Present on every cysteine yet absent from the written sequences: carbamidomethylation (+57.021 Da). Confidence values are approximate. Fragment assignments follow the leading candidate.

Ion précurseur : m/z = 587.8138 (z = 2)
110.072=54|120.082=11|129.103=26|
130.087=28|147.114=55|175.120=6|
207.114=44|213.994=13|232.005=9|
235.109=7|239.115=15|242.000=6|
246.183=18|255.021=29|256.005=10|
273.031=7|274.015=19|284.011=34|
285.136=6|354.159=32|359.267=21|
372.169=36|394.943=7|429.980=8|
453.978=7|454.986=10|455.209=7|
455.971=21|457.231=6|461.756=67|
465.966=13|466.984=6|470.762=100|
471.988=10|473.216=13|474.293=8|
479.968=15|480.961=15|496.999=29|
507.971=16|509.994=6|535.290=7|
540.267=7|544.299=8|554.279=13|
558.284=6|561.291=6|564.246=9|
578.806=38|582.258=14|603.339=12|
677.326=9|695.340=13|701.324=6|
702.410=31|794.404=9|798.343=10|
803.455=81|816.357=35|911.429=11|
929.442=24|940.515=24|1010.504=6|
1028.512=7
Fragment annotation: y1 +K (147.11), y2 +V (246.18), y3 +L (359.27), y4 +D (474.29), y5 +E (603.34), y6 +V (702.41), y7 +T (803.46), y8 +H (940.52), y8 2+ (470.76), y9 2+ +F (544.30), b2 +SF (235.11), b3 +H (372.17), b4 +T (473.22), b6 +VE (701.32), b7 +D (816.36), b8 +L (929.44), b9 +V (1028.51), y1-H2O (129.10), y1-NH3 (130.09), y8-H2O 2+ (461.76), y9-H2O 2+ (535.29), b3-H2O (354.16), b4-H2O (455.21), b5-H2O (554.28), b7-H2O (798.34), b8-H2O (911.43), b9-H2O (1010.50), a2 (207.11), parent-H2O 2+ (578.81), internal-HT (239.12), internal-FH (285.14), internal-VEDL (457.23), imm H (110.07), imm F (120.08)
Putative IDs:
* SFHTVEDLVK	0.99
Modified residues: none
Theoretical neutral mass: 1173.6030 Da
Explained intensity: 70%
Cleavages seen: 9 of 9
From protein: DNA polymerase epsilon catalytic subunit A (POLE, Q07864)
Location: 156-165
Protein's organism: Homo sapiens
Precursor neutral mass: 1173.613 Da
Residues the ladder does not order: none

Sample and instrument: The sample was sourced from Homo sapiens. Peptide fragmentation: HCD.